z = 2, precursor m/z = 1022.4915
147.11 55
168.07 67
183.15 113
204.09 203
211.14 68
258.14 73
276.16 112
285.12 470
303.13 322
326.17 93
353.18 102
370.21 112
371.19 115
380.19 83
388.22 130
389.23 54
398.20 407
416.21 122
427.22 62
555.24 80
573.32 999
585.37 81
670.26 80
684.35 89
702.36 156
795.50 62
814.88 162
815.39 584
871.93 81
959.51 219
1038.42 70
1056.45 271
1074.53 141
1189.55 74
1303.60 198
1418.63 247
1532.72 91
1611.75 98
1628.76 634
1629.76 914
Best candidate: SGGTLPLDNDDGSLEPSIEK
Est. probability: 0.99
Molecular formula: C85H138N22O36; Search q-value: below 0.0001; Taxon: Sordaria macrospora; Measured neutral mass: 2042.968 Da
Annotation: 147.11: y1, 183.15: internal LP-CO, 211.14: internal LP, 258.14: y2-H2O, 276.16: y2, 285.12: b4-H2O, 303.13: b4, 326.17: internal PLD, 388.22: a5, 398.20: b5-H2O, 416.21: b5, 427.22: internal SLEP, 555.24: internal PLDND, 573.32: y5, 684.35: y6-H2O, 702.36: y6, 814.88: y15++, 959.51: y9, 1074.53: y10, 1189.55: y11, 1303.60: y12, 1418.63: y13, 1628.76: y15, 1629.76: y15 iso1

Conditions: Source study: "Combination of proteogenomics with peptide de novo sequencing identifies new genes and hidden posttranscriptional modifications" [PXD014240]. Source species: Sordaria macrospora. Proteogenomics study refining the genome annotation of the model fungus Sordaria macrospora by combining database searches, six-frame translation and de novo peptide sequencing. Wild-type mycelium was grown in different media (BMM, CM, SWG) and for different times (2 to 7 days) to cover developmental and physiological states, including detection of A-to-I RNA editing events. Recorded for this sample: strain: R19027 (wild type); genotype: wild type; genome: PRJNA391581; material: mycelium; time: 7 days; medium: BMM liquid medium; method: trypsin digestion, pH 8. Peptides were produced with trypsin as the protease.